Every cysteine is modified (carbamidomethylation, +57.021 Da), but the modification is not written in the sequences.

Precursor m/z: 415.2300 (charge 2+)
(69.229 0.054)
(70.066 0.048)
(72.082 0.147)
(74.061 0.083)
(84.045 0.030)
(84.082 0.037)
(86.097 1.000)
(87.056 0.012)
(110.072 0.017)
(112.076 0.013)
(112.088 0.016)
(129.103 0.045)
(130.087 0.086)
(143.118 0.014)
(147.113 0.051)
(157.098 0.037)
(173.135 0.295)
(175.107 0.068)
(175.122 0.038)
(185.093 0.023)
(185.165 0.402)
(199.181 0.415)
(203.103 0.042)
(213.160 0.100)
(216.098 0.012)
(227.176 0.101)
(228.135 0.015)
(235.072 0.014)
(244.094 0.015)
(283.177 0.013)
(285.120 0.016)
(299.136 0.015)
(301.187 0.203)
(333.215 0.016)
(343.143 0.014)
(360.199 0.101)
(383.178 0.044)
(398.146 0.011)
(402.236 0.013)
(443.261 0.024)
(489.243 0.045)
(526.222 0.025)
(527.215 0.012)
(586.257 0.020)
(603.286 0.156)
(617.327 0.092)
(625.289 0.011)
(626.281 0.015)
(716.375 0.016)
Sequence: LLNEGQR
Estimated confidence: 98%
Modifications: none; Elemental formula: C34H60N12O12; Bonds covered: 5 of 6; From protein: Dipeptidyl peptidase 2 (Dpp7, Q9ET22); Location: 306-312; Residues the ladder does not order: G5-Q6
Labelled peaks: 175.122: y1 | 360.199: y3 | 489.243: y4 | 603.286: y5 | 716.375: y6 | 227.176: b2 | 586.257: y5-NH3 | 199.181: a2 | 216.098: int NE-CO | 228.135: int LN | 244.094: int NE | 84.045: imm(E-H2O) | 86.097: imm(L/I) | 87.056: imm(N) | 112.088: imm(R-NH3)

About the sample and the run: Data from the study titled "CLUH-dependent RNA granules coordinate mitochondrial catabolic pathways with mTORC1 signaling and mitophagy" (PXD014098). This one is from Mus musculus. Experimental condition: material: primary hepatocytes; genotype: liver-specific Cluh knockout. The enzyme used for digestion was trypsin. The fragmentation method was HCD, and the measurements were made on Q Exactive.